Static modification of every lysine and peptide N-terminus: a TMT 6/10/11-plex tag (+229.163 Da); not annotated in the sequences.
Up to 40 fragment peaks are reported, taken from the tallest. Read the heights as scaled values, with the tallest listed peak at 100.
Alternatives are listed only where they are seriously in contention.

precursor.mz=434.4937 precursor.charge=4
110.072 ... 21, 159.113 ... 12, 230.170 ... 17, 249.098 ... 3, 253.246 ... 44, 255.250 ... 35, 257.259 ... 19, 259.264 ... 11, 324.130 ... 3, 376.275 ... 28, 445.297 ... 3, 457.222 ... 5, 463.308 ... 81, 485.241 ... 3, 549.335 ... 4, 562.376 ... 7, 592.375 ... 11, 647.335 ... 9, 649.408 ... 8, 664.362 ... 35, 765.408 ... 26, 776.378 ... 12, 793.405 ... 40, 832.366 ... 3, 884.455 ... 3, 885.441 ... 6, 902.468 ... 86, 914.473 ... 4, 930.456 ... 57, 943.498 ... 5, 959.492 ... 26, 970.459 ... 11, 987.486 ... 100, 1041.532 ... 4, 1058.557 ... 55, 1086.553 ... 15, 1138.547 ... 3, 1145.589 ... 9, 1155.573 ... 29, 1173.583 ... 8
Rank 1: YRDEHGVSVSK
Posterior probability: 99%
Alternatives: none close
Calculated monoisotopic mass: 1733.9466 Da
Error: -0.5 ppm
Bond coverage: 9 of 10
Organism: Pisum sativum
Neutral mass: 1733.946 Da
Fragment assignments: imm H = 110.07, cleaved tag = 230.17, EHG internal = 324.13, y1 = 376.28, y2-H2O = 445.30, b5-NH3 2+ = 457.22, y2 = 463.31, b6-H2O 2+ = 485.24, b2 = 549.34, y3 = 562.38, b3-NH3 = 647.34, y4 = 649.41, b3 = 664.36, a4 = 765.41, b4-NH3 = 776.38, b4 = 793.41, a5 = 902.47, b5 = 930.46, a6 = 959.49, b6-NH3 = 970.46, b6 = 987.49, a7 = 1058.56, b7 = 1086.55, a8 = 1145.59, b8-H2O = 1155.57, b8 = 1173.58

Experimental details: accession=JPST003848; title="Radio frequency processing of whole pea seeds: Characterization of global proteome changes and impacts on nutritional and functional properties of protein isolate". Sample organism: Lathyrus oleraceus subsp. oleraceus. Recorded for this sample: material: seed protein isolate. Peptides were produced with trypsin as the protease. Instrument of acquisition: Q Exactive.